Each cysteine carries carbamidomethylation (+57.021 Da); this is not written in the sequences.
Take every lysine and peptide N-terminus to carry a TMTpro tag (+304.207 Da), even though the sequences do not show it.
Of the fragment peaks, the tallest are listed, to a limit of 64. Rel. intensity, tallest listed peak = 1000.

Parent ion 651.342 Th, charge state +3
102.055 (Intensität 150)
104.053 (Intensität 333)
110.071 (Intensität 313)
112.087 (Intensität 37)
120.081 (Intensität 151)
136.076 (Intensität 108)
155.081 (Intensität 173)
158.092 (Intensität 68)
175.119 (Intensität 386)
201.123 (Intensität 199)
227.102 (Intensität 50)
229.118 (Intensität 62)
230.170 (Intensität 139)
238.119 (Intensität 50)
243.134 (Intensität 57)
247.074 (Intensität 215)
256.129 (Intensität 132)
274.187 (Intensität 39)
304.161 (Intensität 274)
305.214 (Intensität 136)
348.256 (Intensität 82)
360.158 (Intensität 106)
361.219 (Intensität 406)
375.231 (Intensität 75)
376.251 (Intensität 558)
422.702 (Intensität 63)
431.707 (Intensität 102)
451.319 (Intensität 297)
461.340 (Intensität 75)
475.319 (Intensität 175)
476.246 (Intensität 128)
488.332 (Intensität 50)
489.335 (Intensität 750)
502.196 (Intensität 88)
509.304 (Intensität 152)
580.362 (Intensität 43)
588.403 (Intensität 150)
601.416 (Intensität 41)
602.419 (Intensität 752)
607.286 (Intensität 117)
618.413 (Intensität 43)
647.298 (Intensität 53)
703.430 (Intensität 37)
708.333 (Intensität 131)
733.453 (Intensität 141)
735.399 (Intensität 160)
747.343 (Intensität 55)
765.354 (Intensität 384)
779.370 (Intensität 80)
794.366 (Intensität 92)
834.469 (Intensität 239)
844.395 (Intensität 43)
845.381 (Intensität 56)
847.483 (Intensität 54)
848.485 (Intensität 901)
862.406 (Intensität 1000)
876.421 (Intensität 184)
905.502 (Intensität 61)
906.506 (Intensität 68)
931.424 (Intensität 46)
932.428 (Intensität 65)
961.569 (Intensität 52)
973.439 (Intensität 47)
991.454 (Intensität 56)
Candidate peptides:
  AILMDLEPGTMDSVR	99%
Chemical formula: C77[13C]7H143N19[15N]2O27S2; Theoretical neutral mass: 1951.0079 Da; Matched intensity: 72%; Bond coverage: 14 of 14; From protein: Tubulin beta-6 chain (TUBB6, P29514); Protein positions: 63-77; Organism: Arabidopsis thaliana; Measured neutral mass: 1951.004 Da; Residues the ladder does not order: none
Identified fragments:
imm E 102.055
imm M 104.053
imm R-NH3 112.087
int. PG 155.081
y1-NH3 158.092
y1 175.119
int. DL-CO 201.123
int. EP 227.102
int. DL 229.118
int. PGT-H2O 238.119
int. LE 243.134
int. MD 247.074
int. PGT 256.129
y2 274.187
intact tag 305.214
a1 348.256
int. LMD 360.158
y3 361.219
b1 376.251
y8-H2O^2 422.702
y8^2 431.707
a2 461.340
y4 476.246
b2 489.335
int. PGTMD 502.196
b3 602.419
y5 607.286
y6 708.333
b4 733.453
y7-H2O 747.343
y7 765.354
y8-H2O 844.395
y8-NH3 845.381
b5 848.485
y8 862.406
b6 961.569
y9-H2O 973.439
y9 991.454
Apparently also in the isolation window: GFPEVALHFVEDER (3+, m/z 650.34): y2 304.161, b2 509.304, y5 647.298, b4 735.399, y6 794.366, b5 834.469, b6 905.502, y7 931.424

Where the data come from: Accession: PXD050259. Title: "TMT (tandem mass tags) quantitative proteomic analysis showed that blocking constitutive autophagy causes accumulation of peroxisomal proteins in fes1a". organism=Arabidopsis thaliana. Proteins were subjected to digestion with trypsin. The instrument in this experiment was Q Exactive HF; ions were fragmented by HCD.